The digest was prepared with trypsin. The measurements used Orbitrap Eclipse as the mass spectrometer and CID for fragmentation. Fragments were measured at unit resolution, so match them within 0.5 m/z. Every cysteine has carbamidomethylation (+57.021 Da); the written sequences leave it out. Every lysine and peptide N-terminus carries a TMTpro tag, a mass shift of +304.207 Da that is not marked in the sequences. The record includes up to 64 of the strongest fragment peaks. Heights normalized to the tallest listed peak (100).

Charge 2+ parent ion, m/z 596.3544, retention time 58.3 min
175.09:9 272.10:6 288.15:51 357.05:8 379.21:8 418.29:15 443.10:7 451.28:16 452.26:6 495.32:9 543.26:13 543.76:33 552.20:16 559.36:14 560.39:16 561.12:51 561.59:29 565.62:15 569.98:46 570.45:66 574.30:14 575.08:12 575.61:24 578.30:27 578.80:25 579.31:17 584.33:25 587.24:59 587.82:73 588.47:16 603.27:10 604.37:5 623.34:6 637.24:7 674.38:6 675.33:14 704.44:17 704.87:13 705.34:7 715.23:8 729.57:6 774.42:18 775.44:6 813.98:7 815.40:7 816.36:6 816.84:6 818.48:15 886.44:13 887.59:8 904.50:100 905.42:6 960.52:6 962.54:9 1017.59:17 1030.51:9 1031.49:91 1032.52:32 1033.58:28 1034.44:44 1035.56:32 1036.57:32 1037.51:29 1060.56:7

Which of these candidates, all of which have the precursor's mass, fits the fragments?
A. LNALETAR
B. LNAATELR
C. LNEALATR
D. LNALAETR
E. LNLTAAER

LNAATELR, option B. The matched b and y ions number 5 for A, 8 for B, 4 for C, 5 for D and 4 for E.

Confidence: 99%
Peak assignments: y1 (175.09), y2 (288.15), b1 (418.29), prec-H2O 2+ (587.82), b3 (603.27), b4 (674.38), y7 (774.42), b6-H2O (886.44), b6-H2O isotope (887.59), b6 (904.50), b6 isotope (905.42), b7 (1017.59)